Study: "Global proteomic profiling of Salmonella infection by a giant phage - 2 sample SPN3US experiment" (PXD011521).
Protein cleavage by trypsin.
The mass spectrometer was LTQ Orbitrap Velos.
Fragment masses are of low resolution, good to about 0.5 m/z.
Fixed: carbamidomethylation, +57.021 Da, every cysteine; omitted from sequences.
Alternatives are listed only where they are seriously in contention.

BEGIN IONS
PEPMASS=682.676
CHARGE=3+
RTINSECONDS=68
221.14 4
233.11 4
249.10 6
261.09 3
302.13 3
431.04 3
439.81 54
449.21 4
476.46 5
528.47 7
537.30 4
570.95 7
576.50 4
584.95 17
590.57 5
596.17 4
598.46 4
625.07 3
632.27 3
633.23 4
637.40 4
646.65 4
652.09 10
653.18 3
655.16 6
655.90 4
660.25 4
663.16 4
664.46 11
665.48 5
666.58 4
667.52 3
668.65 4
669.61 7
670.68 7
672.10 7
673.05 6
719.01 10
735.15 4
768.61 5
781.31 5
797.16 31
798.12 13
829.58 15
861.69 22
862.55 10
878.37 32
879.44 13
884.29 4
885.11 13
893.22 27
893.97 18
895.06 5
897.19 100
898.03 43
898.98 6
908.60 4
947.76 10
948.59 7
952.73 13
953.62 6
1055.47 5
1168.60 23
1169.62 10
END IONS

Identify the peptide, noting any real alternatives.
1) FIQSTLHLDIPEDYQAR (firm, 99%)

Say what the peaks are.
233.11 -> a2+, 261.09 -> b2+, 439.81 -> y7++, 528.47 -> b9++, 537.30 -> y4+, 584.95 -> b10++, 652.09 -> y5+, 653.18 -> y5+ iso1, 781.31 -> y6+, 829.58 -> y14++, 878.37 -> y7+, 879.44 -> y7+ iso1, 893.22 -> y15++, 1055.47 -> b9+, 1168.60 -> b10+, 1169.62 -> b10+ iso1

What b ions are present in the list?
b2, b9 and b10.